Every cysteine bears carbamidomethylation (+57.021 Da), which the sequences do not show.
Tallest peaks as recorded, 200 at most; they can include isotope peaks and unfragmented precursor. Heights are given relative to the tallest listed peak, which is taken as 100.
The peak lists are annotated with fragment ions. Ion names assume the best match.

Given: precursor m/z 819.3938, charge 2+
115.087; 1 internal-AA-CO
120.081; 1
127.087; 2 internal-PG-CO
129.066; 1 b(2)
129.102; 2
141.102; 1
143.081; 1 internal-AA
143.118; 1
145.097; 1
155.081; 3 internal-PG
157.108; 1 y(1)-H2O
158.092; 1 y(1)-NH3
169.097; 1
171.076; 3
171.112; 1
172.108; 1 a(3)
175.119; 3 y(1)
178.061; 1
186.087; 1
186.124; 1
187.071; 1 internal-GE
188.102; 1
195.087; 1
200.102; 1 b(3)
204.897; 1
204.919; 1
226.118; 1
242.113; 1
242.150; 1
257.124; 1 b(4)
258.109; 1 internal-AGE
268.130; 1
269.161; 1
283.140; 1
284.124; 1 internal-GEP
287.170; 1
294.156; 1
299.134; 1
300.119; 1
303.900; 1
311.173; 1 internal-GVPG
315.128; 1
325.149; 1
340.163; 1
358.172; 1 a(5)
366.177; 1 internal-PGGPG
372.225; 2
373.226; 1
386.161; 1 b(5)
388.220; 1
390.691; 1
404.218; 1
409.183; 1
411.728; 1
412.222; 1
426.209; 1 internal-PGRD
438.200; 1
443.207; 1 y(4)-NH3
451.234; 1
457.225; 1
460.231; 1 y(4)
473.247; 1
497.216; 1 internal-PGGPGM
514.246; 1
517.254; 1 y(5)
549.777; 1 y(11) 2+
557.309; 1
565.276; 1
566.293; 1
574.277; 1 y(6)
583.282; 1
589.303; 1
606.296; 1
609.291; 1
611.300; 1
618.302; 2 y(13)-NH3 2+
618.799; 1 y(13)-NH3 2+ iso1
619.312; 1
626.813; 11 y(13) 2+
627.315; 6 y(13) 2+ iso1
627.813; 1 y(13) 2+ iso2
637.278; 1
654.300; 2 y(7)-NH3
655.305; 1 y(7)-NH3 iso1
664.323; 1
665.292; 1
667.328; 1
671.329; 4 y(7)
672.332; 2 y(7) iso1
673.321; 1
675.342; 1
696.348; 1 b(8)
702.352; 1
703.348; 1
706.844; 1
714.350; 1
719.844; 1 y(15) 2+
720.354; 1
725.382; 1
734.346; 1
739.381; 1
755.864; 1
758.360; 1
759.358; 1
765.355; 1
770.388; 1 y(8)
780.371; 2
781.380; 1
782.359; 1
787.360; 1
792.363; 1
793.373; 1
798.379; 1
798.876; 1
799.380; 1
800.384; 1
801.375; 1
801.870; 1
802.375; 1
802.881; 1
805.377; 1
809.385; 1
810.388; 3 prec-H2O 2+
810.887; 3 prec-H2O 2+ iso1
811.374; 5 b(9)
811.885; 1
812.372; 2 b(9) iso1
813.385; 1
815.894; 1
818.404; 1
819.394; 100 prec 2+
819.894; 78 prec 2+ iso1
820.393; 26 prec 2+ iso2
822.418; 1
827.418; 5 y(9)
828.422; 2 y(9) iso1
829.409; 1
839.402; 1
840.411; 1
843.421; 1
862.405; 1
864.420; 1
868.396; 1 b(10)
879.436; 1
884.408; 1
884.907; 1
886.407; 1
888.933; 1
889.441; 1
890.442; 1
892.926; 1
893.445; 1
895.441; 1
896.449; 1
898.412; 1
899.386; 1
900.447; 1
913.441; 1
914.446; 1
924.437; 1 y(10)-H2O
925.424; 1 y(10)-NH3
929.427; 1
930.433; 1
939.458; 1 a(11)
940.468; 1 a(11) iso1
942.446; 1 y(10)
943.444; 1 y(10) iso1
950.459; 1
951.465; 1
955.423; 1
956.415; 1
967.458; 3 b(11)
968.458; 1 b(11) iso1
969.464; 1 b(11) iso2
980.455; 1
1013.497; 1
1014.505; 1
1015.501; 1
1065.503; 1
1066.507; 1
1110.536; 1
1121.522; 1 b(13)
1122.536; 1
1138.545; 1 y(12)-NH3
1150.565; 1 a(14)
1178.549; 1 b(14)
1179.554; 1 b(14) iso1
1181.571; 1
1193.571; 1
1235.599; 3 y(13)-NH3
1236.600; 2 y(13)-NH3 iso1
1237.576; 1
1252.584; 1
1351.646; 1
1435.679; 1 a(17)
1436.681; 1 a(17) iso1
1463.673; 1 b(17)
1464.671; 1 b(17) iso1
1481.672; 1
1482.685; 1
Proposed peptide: GAAGEPGRDGVPGGPGMR
ID confidence: 99%
Modified residues: none; Molecular formula: C66H108N24O23S; Theoretical neutral mass: 1636.7740 Da; Mass error: -0.6 ppm; Explained intensity: 82%; Bonds covered: 13 of 17; Source protein: Collagen alpha-1(III) chain (COL3A1, P02461); Position in protein: 519-536; Order not shown by the fragments: G1-A2, P6-G7, P15-M17

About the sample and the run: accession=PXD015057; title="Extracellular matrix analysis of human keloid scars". The analysed material came from Homo sapiens. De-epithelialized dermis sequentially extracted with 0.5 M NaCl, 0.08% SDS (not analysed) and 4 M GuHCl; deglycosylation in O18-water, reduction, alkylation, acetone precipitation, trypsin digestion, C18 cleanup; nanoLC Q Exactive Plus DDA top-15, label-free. Experimental condition: material: dermis (de-epithelialized skin); extract: 4 M guanidine hydrochloride (integral ECM fraction). The proteins underwent trypsin digestion.